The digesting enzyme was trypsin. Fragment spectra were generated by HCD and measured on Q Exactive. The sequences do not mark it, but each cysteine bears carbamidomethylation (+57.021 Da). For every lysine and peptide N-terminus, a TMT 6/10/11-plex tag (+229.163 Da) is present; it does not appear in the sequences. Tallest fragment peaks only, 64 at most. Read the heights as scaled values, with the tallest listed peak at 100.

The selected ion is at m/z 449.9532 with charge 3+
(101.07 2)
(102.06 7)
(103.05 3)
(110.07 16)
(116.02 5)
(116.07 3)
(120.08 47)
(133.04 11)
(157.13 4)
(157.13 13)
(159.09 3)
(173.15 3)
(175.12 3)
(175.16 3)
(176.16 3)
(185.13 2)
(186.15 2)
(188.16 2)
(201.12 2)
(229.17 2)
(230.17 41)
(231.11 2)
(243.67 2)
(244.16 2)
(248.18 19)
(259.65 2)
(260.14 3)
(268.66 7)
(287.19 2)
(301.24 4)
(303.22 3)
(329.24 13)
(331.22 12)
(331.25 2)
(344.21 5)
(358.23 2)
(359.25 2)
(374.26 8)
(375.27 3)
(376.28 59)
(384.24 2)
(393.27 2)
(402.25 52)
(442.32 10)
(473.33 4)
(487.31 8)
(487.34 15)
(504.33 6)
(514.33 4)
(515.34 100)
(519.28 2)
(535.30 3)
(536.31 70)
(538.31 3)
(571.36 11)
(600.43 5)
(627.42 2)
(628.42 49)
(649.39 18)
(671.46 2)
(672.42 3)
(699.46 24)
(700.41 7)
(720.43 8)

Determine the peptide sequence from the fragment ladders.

At charge 3+, a precursor m/z of 449.9532 gives a neutral mass of 1346.838 Da.

The y-ion series, read from the C-terminus, with a start of 19.018 (water plus a proton):
y1 376.28: +357.26 = K(+229.16)
y2 536.31: +160.03 = C(+57.02)
y3 649.39: +113.08 = L/I
y4 720.43: +71.04 = A
The gap from the last y ion to the whole peptide (MH+) is 627.42, which corresponds to residues left unassigned

Start at 1.007 (a proton) and follow the b series from the N-terminus:
b1 331.22: +330.21 = T with the terminal +229.16
b2 402.25: +71.03 = A
b3 515.34: +113.09 = L/I
b4 628.42: +113.08 = L/I
b5 699.46: +71.04 = A
Last b -> MH+ - H2O (whole peptide): 630.37 = residues left unassigned

Peptide: TALIALCK | calculated mass: 1346.836 Da. The ladders do not distinguish L from I.

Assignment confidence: 0.99
Fragment ions: 133.04 C(cam) immonium, 157.13 internal AL-28, 185.13 internal AL, 230.17 tag ion, 260.14 y2-17^2, 268.66 y2^2, 303.22 a1, 331.22 b1, 359.25 y1-17, 374.26 a2, 376.28 y1, 384.24 b2-18, 402.25 b2, 487.34 a3, 515.34 b3, 519.28 y2-17, 536.31 y2, 600.43 a4, 628.42 b4, 649.39 y3, 671.46 a5, 699.46 b5, 720.43 y4